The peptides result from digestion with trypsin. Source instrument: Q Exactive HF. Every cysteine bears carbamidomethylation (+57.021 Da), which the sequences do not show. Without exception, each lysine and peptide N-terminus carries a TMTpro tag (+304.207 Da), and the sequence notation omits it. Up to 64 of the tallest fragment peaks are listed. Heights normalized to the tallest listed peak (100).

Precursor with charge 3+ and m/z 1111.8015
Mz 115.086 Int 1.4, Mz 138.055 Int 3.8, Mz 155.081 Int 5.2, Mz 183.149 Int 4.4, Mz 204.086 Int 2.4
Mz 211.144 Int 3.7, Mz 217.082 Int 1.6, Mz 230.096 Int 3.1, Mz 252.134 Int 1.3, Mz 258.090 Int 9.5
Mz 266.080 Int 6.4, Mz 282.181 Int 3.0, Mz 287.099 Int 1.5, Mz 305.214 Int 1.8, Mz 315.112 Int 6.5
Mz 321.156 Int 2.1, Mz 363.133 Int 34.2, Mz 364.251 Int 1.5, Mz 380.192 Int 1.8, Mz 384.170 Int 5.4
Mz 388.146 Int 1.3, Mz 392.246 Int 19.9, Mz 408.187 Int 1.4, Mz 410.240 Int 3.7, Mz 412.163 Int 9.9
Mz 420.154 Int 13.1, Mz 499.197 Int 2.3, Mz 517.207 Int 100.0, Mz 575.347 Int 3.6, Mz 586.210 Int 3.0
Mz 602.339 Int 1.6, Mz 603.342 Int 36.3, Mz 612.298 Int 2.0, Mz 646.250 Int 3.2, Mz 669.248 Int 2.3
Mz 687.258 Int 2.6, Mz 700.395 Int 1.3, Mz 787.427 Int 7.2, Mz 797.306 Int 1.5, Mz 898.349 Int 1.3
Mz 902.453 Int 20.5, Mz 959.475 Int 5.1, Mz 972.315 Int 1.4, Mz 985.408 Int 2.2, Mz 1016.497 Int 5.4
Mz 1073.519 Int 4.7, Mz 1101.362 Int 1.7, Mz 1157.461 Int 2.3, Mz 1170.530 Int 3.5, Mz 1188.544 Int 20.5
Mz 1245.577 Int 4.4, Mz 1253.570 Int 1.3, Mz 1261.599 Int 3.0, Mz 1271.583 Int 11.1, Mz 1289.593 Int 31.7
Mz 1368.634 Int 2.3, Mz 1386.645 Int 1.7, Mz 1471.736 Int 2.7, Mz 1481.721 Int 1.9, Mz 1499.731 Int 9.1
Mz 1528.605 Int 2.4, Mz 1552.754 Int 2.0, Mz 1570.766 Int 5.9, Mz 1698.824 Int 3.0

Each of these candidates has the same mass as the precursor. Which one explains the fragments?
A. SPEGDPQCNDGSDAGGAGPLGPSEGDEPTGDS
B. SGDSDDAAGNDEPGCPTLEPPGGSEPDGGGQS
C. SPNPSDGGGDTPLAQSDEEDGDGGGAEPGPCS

The answer is C. b and y ions with a match: 2 for A, 1 for B and 19 for C.

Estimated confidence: firm, 99%
Fragment matches: {"y5": 517.207, "b3": 603.342, "y3": 363.133, "b11": 1289.593, "b10": 1188.544, "b6": 902.453, "b1": 392.246, "y4": 420.154, "b11-H2O": 1271.583, "int(PGPC)": 412.163, "int(PC)": 258.090, "b13": 1499.731, "b5": 787.427, "int(GPC)": 315.112, "y2": 266.080, "b14": 1570.766, "b8": 1016.497, "int(PG)": 155.081, "b7": 959.475, "b9": 1073.519, "int(PL-CO)": 183.149, "int(PLAQ)": 410.240, "int(PL)": 211.144, "a3": 575.347, "b10-H2O": 1170.530, "y6": 646.250, "int(PC-CO)": 230.096, "a11": 1261.599, "int(PLA)": 282.181, "b15": 1698.824, "a13": 1471.736, "y5-H2O": 499.197, "b12-H2O": 1368.634, "b14-H2O": 1552.754, "int(PLAQSD)": 612.298, "b13-H2O": 1481.721, "cleaved tag": 305.214, "b12": 1386.645, "int(DT)": 217.082, "a1": 364.251, "int(DGGG)": 287.099, "int(PGP)": 252.134, "b4": 700.395}